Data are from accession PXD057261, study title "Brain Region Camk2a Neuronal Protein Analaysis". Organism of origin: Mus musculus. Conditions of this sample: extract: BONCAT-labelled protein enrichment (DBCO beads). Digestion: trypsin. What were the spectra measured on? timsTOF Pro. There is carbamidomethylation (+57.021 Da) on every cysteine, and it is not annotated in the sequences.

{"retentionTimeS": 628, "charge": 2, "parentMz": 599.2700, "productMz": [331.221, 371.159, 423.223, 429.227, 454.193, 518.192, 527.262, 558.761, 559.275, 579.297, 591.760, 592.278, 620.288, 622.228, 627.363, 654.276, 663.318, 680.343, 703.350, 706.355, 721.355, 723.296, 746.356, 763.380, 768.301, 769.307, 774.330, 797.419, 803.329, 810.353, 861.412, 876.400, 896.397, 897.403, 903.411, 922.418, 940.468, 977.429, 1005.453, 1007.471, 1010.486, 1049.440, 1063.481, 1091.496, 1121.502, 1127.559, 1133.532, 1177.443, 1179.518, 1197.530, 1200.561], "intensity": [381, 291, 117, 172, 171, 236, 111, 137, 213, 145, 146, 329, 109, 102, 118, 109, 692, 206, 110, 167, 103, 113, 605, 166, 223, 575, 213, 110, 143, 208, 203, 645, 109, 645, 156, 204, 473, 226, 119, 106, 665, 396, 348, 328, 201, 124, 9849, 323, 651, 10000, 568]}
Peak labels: {"331.221": "y2 +RR", "680.343": "y5 +AYD", "940.468": "y7 +LM[Oxidation]", "371.159": "b4", "518.192": "b5 +M[Oxidation]", "592.278": "y4-NH3", "663.318": "y5-NH3", "763.380": "y6-CH4SO", "810.353": "y6-NH3", "454.193": "b5-CH4SO", "1197.530": "parent"}
Sequence: [Formyl]-GGDLM[Oxidation]AYDRR (35%)